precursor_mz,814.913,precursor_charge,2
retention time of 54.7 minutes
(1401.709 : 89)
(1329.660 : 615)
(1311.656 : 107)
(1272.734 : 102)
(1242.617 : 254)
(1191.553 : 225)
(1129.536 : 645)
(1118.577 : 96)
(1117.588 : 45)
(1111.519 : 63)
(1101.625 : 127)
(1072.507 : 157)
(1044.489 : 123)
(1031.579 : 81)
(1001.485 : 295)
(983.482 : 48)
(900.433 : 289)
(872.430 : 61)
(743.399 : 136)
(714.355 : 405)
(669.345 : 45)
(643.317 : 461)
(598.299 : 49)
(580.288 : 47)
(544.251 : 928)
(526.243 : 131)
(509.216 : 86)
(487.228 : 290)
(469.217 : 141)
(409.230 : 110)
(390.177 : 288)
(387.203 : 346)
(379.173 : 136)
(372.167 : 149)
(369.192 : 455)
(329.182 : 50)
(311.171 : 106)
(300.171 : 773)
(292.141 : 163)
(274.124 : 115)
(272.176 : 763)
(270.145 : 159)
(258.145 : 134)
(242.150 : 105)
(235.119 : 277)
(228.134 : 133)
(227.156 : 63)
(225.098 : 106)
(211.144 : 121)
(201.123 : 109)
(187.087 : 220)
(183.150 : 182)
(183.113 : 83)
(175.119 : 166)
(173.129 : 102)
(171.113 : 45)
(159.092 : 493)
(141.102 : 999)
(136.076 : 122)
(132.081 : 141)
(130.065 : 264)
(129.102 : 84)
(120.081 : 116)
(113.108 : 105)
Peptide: IWSLGATWAVGPHSF (confident)
PTMs: none
Formula: C79H109N19O19
Bonds covered: 11 of 14
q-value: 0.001
Peptide ends: one end was not made by the enzyme
Ion assignments: 120.081 (immonium F); 159.092 (immonium W); 171.113 (internal LG); 173.129 (internal SL-CO); 183.113 (internal SL-H2O); 201.123 (internal SL); 225.098 (internal HS); 228.134 (internal AVG); 235.119 (internal PH); 242.150 (internal LGA); 258.145 (internal SLG); 272.176 (a2); 292.141 (internal GPH); 300.171 (b2); 329.182 (internal SLGA); 369.192 (b3-H2O); 372.167 (y3-H2O); 379.173 (internal GPHS); 387.203 (b3); 390.177 (y3); 469.217 (y4-H2O); 487.228 (y4); 526.243 (y5-H2O); 544.251 (y5); 643.317 (y6); 714.355 (y7); 900.433 (y8); 983.482 (y9-H2O); 1001.485 (y9); 1072.507 (y10); 1111.519 (y11-H2O); 1129.536 (y11); 1242.617 (y12); 1311.656 (y13-H2O); 1329.660 (y13)

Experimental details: Digestion: trypsin. MS used: Q Exactive.